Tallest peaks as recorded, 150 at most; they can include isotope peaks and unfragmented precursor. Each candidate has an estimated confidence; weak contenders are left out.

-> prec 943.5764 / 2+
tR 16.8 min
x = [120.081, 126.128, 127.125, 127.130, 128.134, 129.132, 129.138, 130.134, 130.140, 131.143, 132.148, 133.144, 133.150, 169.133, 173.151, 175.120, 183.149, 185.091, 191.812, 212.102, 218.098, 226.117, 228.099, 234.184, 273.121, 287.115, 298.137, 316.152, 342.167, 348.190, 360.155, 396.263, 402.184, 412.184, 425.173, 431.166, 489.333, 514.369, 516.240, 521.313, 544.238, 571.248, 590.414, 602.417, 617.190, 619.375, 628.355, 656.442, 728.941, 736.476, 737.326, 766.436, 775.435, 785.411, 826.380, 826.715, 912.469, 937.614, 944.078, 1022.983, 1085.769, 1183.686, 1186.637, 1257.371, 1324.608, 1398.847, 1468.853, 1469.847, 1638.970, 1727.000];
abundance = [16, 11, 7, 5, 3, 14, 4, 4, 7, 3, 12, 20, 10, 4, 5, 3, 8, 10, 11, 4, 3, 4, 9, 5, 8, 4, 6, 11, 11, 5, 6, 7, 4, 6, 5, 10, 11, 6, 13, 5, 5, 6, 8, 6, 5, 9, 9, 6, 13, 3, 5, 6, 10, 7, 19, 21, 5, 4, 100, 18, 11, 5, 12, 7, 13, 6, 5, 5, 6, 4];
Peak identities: reporter ion (133.144) | reporter ion (129.132) | reporter ion (132.148) | b2 (489.333) | reporter ion (126.128) | reporter ion (133.150) | reporter ion (130.140) | reporter ion (127.125) | y6 (656.442) | b3 (602.417) | y14 (1468.853) | reporter ion (127.130) | y11 (1183.686) | y14 isotope (1469.847) | reporter ion (130.134) | y9 (937.614) | reporter ion (129.138) | reporter ion (131.143) | y7-NH3 (736.476) | y1 (175.120) | reporter ion (128.134)
Sequences that fit:
* [TMTpro]-LALTMDLAPLLLAAR (0.90)
PTMs: a TMTpro tag on the N-terminus
Chemical formula: C80[13C]7H153N19[15N]2O22S
Calculated mass: 1885.1395 Da
Cleavages seen: 7 of 14
From protein: UPF0598 protein C8orf82 (C8orf82, Q6P1X6)
Protein positions: 200-214
Order taken from the database: M5-D6, L7-P9, L10-A14

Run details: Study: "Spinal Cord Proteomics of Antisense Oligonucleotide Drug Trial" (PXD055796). The sample was prepared from Homo sapiens. Conditions of this sample: run type: fraction series; material: spinal cord tissue; extract: high-pH reversed-phase peptide fraction; fraction: 49. The protease here was trypsin. The spectra come from Orbitrap Astral, and fragmentation was by HCD.